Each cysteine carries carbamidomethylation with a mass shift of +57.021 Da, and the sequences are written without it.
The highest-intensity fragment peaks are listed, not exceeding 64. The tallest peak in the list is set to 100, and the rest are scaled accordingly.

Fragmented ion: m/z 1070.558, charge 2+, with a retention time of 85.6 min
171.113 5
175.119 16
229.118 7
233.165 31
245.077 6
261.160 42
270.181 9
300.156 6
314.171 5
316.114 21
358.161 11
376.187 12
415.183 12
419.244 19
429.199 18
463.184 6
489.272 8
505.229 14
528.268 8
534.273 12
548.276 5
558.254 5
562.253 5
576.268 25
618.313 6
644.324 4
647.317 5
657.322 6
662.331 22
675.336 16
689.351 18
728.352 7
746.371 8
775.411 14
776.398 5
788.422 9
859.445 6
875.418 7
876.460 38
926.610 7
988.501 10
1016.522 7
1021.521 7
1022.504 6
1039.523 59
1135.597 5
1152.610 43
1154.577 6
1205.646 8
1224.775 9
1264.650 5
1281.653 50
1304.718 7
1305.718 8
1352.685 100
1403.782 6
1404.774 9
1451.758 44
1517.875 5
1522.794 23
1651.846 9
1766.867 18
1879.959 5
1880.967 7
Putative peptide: IFIDEAVAELYTIQDMLR (99%)
Cleavages seen: 15 of 17
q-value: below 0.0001
Protein match: Ribosomal protein uL3 glutamine methyltransferase (prmB, A0A6L9JMY0)
Position in protein: 4-21
Protein's organism: Photorhabdus laumondii
Order not fixed by the main ion series: I1-F2, M16-L17
Assigned peaks:
* 175.12 = y1
* 419.24 = y3
* 534.27 = y4
* 662.33 = y5
* 775.41 = y6
* 876.46 = y7
* 1039.52 = y8
* 1152.61 = y9
* 1281.65 = y10
* 1352.69 = y11
* 1451.76 = y12
* 1522.79 = y13
* 1651.85 = y14
* 1766.87 = y15
* 1879.96 = y16
* 261.16 = b2
* 489.27 = b4
* 618.31 = b5
* 689.35 = b6
* 788.42 = b7
* 988.50 = b9
* 1264.65 = b11
* 644.32 = y5-H2O
* 1021.52 = y8-H2O
* 1022.50 = y8-NH3
* 875.42 = y15-NH3(2+)
* 233.17 = a2
* 171.11 = internal AV
* 229.12 = internal ID
* 245.08 = internal DE
* 300.16 = internal EAV
* 314.17 = internal AEL
* 316.11 = internal DEA
* 358.16 = internal IDE
* 376.19 = internal FID
* 415.18 = internal DEAV
* 429.20 = internal IDEA
* 505.23 = internal FIDE
* 1880.97 = y16 M+1

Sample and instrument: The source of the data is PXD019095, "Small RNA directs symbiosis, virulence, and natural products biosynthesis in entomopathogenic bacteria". Taxon: Photorhabdus laumondii. Proteolysis: trypsin. These spectra were measured on Q Exactive.